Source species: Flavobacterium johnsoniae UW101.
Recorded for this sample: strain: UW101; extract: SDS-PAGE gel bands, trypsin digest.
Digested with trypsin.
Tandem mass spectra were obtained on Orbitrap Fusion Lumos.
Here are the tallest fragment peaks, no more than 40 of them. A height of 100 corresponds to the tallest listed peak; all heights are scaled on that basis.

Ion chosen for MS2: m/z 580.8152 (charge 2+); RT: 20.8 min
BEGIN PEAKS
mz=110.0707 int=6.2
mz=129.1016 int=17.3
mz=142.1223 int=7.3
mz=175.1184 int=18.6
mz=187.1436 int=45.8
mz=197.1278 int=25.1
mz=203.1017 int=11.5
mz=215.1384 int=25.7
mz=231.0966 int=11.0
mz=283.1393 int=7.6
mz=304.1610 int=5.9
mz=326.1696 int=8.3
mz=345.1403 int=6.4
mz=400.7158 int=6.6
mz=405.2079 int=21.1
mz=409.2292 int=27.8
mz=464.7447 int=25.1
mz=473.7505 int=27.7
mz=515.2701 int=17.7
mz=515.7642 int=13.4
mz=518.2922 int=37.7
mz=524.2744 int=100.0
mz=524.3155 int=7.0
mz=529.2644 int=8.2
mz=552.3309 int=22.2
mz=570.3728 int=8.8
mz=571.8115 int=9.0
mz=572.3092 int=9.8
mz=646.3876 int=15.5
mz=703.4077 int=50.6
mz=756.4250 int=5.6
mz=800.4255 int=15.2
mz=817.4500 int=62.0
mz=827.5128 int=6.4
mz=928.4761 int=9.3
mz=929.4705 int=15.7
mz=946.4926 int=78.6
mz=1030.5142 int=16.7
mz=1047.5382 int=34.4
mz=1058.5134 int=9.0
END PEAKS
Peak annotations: 175.1184: y1; 187.1436: a2; 197.1278: b2-18; 203.1017: int. TE-28; 215.1384: b2; 231.0966: int. TE; 304.1610: y2; 326.1696: b3-18; 345.1403: int. TEN; 400.7158: y7-17(2+); 405.2079: y3; 409.2292: y7(2+); 464.7447: y8-18(2+); 473.7505: y8(2+); 515.2701: y9-18(2+); 515.7642: y9-17(2+); 518.2922: y4; 524.2744: y9(2+); 571.8115: p-18(2+); 572.3092: p-18(2+) 13C; 646.3876: y5; 703.4077: y6; 756.4250: b7; 800.4255: y7-17; 817.4500: y7; 928.4761: y8-18; 929.4705: y8-17; 946.4926: y8; 1030.5142: y9-17; 1047.5382: y9
ID: ITENGKLTER (confidence 99%)
Intensity explained: 88% | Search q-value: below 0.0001 | Source protein: Saccharopine dehydrogenase [NAD(+), L-lysine-forming] (Fjoh_4787, A5FAH7) | Organism: Flavobacterium johnsoniae | Order not shown by the fragments: none